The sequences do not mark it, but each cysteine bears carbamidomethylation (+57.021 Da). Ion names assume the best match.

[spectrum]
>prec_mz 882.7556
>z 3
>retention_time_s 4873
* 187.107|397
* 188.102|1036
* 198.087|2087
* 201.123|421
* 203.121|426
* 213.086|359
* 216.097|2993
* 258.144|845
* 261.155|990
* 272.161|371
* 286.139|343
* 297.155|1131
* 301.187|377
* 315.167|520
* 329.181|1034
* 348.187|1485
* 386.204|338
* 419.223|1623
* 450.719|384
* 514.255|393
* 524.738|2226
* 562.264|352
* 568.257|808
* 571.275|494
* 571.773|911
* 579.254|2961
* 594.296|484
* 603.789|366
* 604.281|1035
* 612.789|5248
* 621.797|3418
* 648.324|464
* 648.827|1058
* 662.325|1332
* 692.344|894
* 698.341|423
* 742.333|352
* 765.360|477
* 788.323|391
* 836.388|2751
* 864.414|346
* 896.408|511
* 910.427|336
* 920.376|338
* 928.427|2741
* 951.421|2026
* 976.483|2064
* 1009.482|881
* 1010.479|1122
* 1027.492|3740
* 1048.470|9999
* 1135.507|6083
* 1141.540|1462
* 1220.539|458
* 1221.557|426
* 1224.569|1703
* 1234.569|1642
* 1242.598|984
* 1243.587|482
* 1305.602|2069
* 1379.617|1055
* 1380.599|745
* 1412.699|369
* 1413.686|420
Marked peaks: {"y2-NH3": 187.11, "a2": 188.10, "b2-H2O": 198.09, "int(TV)": 201.12, "int(PD)": 213.09, "b2": 216.10, "int(AVS)": 258.14, "y3": 261.16, "int(TVA)": 272.16, "int(VNT-H2O)": 297.16, "a3": 301.19, "int(VNT)": 315.17, "b3": 329.18, "y4": 348.19, "int(NTVA)": 386.20, "y5": 419.22, "b10^2": 514.26, "y11^2": 524.74, "b11-H2O^2": 562.26, "y12^2": 568.26, "b11^2": 571.28, "y6": 579.25, "b6": 594.30, "b12-H2O^2": 612.79, "b12^2": 621.80, "b13-H2O^2": 662.33, "y7": 692.34, "b14-NH3^2": 698.34, "b8": 765.36, "y9": 836.39, "b9-H2O": 910.43, "b9": 928.43, "y10": 951.42, "b10-H2O": 1009.48, "b10-NH3": 1010.48, "b10": 1027.49, "y11": 1048.47, "y12": 1135.51, "b11": 1141.54, "b12-H2O": 1224.57, "y13": 1234.57, "b12": 1242.60, "y14": 1305.60, "b14": 1412.70}
Suggested sequence: NTLAGHNGYVNTVAVSPDGSLCASGGK
ID confidence: firm
Other candidates: n/a
Modified residues: only the fixed ones | Calculated monoisotopic mass: 2645.2504 Da | Precursor error: -2.0 ppm | Bonds covered: 19 of 26 | Order taken from the database: N1-T2, A4-H6, N7-G8, G19-S20, G25-K27

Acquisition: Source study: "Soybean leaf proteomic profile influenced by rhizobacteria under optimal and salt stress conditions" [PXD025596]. The sample was prepared from Glycine max. Sample details: material: leaf; setting: growth chamber, vermiculite; time: 28 days after planting. The sample was digested using trypsin. Recorded on Q Exactive HF.